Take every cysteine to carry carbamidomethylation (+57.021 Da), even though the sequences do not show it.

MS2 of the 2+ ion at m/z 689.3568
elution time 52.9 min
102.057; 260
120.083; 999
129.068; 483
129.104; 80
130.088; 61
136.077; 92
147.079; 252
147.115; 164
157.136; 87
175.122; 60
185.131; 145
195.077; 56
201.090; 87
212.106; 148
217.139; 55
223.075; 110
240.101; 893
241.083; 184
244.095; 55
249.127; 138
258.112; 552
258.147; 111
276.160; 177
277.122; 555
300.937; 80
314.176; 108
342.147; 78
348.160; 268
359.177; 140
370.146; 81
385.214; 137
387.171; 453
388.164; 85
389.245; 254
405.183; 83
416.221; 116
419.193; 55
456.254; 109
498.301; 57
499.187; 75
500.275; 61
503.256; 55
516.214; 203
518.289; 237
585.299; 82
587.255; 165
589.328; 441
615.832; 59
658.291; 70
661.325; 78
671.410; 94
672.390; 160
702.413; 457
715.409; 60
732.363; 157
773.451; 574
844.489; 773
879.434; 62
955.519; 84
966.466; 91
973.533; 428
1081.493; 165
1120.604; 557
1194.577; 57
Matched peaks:
  147.115 y1 +K
  276.160 y2 +E
  389.245 y3 +I
  518.289 y4 +E
  589.328 y5 +A
  702.413 y6 +L
  773.451 y7 +A
  844.489 y8 +A
  973.533 y9 +E
  1120.604 y10 +F
  258.112 b2 +EQ
  405.183 b3 +F
  129.104 y1-H2O
  130.088 y1-NH3
  258.147 y2-H2O
  500.275 y4-H2O
  955.519 y9-H2O
  615.832 y11-H2O 2+
  240.101 b2-H2O
  241.083 b2-NH3
  387.171 b3-H2O
  516.214 b4-H2O
  587.255 b5-H2O
  658.291 b6-H2O
  102.057 a1
  157.136 internal AL-CO
  185.131 internal AL
  201.090 internal EA
  249.127 internal FE-CO
  277.122 internal FE
  314.176 internal LAE
  348.160 internal FEA
  385.214 internal EAAL
  120.083 F immonium
Ranked matches:
1) EQFEAALAEIEK: firm, 99%
Modifications: none; Monoisotopic mass: 1376.6824 Da; Mass error: +12.1 ppm; Intensity explained: 75%; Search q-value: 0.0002; Protein: Ribonuclease M5 (rnmV, A0A1D2L0G5); Position in protein: 172-183; Observed mass: 1376.699 Da; Order not fixed by the main ion series: E1-Q2

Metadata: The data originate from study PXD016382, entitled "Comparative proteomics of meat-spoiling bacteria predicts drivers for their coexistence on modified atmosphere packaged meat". Conditions of this sample: material: bacterial cells; medium: meat simulation medium; time: exponential growth phase. The protease here was trypsin. Spectra were recorded on Q Exactive HF-X using HCD fragmentation.